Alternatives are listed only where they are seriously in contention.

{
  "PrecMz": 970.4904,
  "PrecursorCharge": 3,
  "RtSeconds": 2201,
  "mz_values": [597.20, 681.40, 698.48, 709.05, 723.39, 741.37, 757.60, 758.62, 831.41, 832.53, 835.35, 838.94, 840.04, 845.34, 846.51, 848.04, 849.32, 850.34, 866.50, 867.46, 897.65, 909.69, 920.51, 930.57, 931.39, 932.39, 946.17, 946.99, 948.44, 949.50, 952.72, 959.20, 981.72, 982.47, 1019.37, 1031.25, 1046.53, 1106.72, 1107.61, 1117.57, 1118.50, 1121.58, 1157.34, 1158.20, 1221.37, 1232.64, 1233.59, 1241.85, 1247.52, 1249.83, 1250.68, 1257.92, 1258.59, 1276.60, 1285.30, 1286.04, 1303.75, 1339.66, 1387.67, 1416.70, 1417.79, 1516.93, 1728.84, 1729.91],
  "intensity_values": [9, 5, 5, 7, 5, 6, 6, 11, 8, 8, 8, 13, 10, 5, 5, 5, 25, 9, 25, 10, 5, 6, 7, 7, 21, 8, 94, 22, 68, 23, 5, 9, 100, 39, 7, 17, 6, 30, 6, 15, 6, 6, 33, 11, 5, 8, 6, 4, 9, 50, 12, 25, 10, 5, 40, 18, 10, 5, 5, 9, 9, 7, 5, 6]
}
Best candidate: LLNAGQTC(triox)VAPDYVLADATVRDELVSK
Confidence: good
Modified residues: trioxidation on C8
Chemical formula: C124H205N33O45S
Calculated monoisotopic mass: 2908.4488 Da
Share of listed intensity explained: 64%
Backbone bonds with an ion: 15 of 26
Order taken from the database: L1-N3, D12-Y13, A16-D17, T19-V20, R21-K27
Peaks accounted for: b6 597.20; b7-17 681.40; b7 698.48; y13^2+ 709.05; y14^2+ 758.62; y7 846.51; b8 849.32; b8 13C 850.34; y16^2+ 897.65; a9 920.51; b9-17 931.39; y17^2+ 946.17; b9 948.44; b9 13C 949.50; y18^2+ 981.72; b10 1019.37; y19^2+ 1031.25; y9 1046.53; y20^2+ 1106.72; y10 1117.57; y10 13C 1118.50; y21^2+ 1157.34; y22^2+ 1221.37; y23^2+ 1249.83; y24^2+ 1285.30; y12 1303.75; y13 1416.70; y13 13C 1417.79

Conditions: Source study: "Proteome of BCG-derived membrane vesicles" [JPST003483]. Organism of origin: Mycobacterium tuberculosis variant bovis BCG. The proteomes of membrane vesicles (extracellular vesicles) from Mycobacterium bovis BCG were compared between two culture conditions: static culture in Sauton's medium, used for vaccine production, and planktonic culture in Mueller-Hinton II broth. Two samples came from each condition. Sample details: strain: BCG; material: membrane vesicles; extract: SDS-PAGE in-gel tryptic digest. The digest was prepared with trypsin. The instrument in this experiment was LTQ Orbitrap Velos Pro. Fragment masses are of low resolution, good to about 0.5 m/z.